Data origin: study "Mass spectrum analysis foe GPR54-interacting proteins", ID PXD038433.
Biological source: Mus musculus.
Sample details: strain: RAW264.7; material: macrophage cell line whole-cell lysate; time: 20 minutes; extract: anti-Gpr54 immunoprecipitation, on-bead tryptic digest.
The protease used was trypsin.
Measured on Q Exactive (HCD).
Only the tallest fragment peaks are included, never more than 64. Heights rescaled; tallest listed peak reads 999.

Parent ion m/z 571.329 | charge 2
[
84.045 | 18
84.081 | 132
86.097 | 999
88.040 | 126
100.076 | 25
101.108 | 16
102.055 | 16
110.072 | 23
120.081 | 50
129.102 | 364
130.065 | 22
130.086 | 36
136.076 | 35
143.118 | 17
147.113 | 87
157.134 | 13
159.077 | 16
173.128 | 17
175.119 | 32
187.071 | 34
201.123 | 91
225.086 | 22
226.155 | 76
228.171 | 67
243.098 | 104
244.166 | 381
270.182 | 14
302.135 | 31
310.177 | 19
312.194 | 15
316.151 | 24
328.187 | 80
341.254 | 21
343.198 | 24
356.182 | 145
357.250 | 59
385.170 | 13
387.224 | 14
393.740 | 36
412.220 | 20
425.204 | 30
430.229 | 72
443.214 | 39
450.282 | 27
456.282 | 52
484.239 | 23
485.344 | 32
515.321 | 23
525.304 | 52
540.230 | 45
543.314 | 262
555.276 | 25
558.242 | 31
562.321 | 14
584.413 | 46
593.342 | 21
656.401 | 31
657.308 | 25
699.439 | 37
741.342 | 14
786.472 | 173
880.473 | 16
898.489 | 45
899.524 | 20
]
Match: [+27.9949]-VDISDVKIPK - 0.90
Modifications: formylation on the N-terminus
Formula: C51H88N12O17
Theoretical neutral mass: 1140.6390 Da
Intensity explained: 81%
Backbone bonds with an ion: 8 of 9
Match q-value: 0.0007
Organism: Mus musculus
Precursor neutral mass: 1140.643 Da
Fragment ions: 86.097 imm L/I; 244.166 y2; 129.102 y1-H2O; 786.472 y7; 356.182 b3; 84.081 imm K-NH3; 88.040 imm D; 243.098 b2; 201.123 IS internal; 147.113 y1; 328.187 a3; 226.155 y2-H2O; 430.229 SDVK internal; 228.171 VK internal; 357.250 y3; 456.282 DVKI internal; 584.413 y5; 898.489 b8; 540.230 b5-H2O; 443.214 b4; 699.439 y6; 130.086 y1-NH3; 393.740 y7++; 485.344 y4; 558.242 b5; 302.135 SDV internal; 425.204 b4-H2O; 450.282 y8++; 657.308 b6; 100.076 a1; 316.151 DIS internal; 343.198 DVK internal; 225.086 b2-H2O; 341.254 VKI internal; 173.128 IS-CO internal; 101.108 imm K; 880.473 b8-H2O; 562.321 prec-H2O++